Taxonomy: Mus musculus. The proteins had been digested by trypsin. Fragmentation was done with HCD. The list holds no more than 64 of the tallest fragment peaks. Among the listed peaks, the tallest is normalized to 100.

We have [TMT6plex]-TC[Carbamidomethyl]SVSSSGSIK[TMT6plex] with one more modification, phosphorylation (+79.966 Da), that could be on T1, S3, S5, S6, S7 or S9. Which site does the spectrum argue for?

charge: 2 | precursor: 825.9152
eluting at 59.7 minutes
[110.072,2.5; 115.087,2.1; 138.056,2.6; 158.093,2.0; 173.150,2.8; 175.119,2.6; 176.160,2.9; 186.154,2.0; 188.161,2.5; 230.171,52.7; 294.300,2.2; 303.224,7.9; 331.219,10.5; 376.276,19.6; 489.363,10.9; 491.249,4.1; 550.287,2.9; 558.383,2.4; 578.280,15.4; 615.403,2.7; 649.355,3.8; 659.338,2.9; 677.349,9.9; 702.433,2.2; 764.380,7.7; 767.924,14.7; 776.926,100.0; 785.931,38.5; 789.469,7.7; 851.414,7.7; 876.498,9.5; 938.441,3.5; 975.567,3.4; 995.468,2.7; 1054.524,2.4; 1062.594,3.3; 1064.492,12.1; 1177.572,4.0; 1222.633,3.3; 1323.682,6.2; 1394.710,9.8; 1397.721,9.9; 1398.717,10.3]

Checked against b7 at 938.441 and b8 at 995.468: S9 fits, no fit for S7. The modification must be on S9, not on S6, to fit b6 at 851.414, b7 at 938.441 and b8 at 995.468. Evidence: b5 at 764.380, b6 at 851.414 and b7 at 938.441. Fits S9. Does not fit S5. Modification site S9, peptide [TMT6plex]-TC[Carbamidomethyl]SVSSSGS[Phospho]IK[TMT6plex].

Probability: 0.99
Fragment assignments: [(376.276, "y1"), (489.363, "y2"), (331.219, "b1"), (491.249, "b2"), (578.280, "b3"), (677.349, "b4"), (764.380, "b5"), (851.414, "b6"), (938.441, "b7"), (995.468, "b8"), (558.383, "y3-H3PO4"), (615.403, "y4-H3PO4"), (702.433, "y5-H3PO4"), (789.469, "y6-H3PO4"), (876.498, "y7-H3PO4"), (975.567, "y8-H3PO4"), (1062.594, "y9-H3PO4"), (1222.633, "y10-H3PO4"), (659.338, "b4-H2O"), (1064.492, "b9-H3PO4"), (1177.572, "b10-H3PO4"), (303.224, "a1"), (550.287, "a3"), (649.355, "a4"), (776.926, "precursor-H3PO4^2"), (230.171, "tag ion")]